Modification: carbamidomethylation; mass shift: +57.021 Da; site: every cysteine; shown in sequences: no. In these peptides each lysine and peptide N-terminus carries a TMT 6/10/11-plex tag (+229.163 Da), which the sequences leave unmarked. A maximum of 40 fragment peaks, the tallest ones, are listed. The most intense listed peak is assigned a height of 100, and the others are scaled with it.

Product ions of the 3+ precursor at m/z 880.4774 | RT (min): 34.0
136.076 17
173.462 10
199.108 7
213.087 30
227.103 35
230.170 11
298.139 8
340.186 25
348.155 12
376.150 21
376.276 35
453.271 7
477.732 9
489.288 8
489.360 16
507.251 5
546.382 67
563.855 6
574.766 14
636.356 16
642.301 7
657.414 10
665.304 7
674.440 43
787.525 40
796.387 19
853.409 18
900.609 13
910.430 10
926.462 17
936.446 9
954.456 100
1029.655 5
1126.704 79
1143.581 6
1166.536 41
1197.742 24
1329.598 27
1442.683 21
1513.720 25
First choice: ASTFCGTPDYIAPEILQGLK
Posterior probability: 0.99
Molecular formula: C114[13C]8H193N25[15N]2O35S
Calculated mass: 2638.4082 Da
Intensity explained: 91%
Bonds covered: 16 of 19
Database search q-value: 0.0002
Protein: Protein kinase C delta type (PRKCD, Q05655)
Position in protein: 505-524
Residues whose order the peaks leave open: A1-T3, P8-D9
Ions assigned: 376.276 y1+ +K; 489.360 y2+ +L; 546.382 y3+ +G; 674.440 y4+ +Q; 787.525 y5+ +L; 900.609 y6+ +I; 1029.655 y7+ +E; 1126.704 y8+ +P; 563.855 y8++; 1197.742 y9+ +A; 489.288 b3+ +AST; 636.356 b4+ +F; 796.387 b5+ +C; 853.409 b6+ +G; 954.456 b7+ +T; 1166.536 b9+ +PD; 1329.598 b10+ +Y; 1442.683 b11+ +I; 1513.720 b12+ +A; 657.414 y4-NH3+; 936.446 b7-H2O+; 926.462 a7+; 199.108 int(TP); 213.087 int(PD); 227.103 int(PE); 298.139 int(APE); 340.186 int(PEI); 376.150 int(PDY); 453.271 int(PEIL); 136.076 imm. Y; 230.170 cleaved tag

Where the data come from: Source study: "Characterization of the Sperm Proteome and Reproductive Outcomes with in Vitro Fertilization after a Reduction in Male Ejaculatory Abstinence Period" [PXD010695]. Organism(s): Homo sapiens. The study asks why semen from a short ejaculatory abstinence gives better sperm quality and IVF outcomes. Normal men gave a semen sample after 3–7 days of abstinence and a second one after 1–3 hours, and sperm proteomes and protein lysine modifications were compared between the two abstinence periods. Digestion protease: trypsin. MS2 spectra: HCD, acquired on Orbitrap Fusion.